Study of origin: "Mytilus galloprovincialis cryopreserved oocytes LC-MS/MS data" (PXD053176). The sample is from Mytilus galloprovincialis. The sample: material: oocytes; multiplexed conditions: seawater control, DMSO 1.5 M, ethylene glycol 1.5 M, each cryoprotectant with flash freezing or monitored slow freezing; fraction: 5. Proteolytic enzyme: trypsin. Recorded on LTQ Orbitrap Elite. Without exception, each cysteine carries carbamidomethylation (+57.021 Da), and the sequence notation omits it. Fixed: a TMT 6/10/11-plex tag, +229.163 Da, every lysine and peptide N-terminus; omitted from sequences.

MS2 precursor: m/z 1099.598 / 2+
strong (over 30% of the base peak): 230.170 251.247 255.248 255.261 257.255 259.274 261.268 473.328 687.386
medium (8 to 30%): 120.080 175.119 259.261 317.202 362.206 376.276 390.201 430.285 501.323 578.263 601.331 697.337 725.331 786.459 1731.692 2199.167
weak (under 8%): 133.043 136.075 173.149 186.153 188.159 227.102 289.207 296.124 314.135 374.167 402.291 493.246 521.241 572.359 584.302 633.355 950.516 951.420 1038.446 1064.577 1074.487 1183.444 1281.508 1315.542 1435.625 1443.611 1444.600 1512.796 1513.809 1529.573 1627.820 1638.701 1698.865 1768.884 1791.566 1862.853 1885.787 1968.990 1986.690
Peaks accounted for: 175.12 [y1]; 601.33 [y5]; 317.20 [b1]; 430.29 [b2]; 501.32 [b3]; 572.36 [b4]; 687.39 [b5]; 786.46 [b6]; 374.17 [y3-NH3]; 584.30 [y5-NH3]; 289.21 [a1]; 402.29 [a2]; 473.33 [a3]; 136.08 [immonium Y]; 230.17 [cleaved tag]
Best candidate: SLAADVYSVSVYIPLSER (confidence 90%)
Chemical formula: C97[13C]4H161N22[15N]O31
Bonds covered: 8 of 17
Taxon: Mytilus galloprovincialis
Precursor neutral mass: 2197.181 Da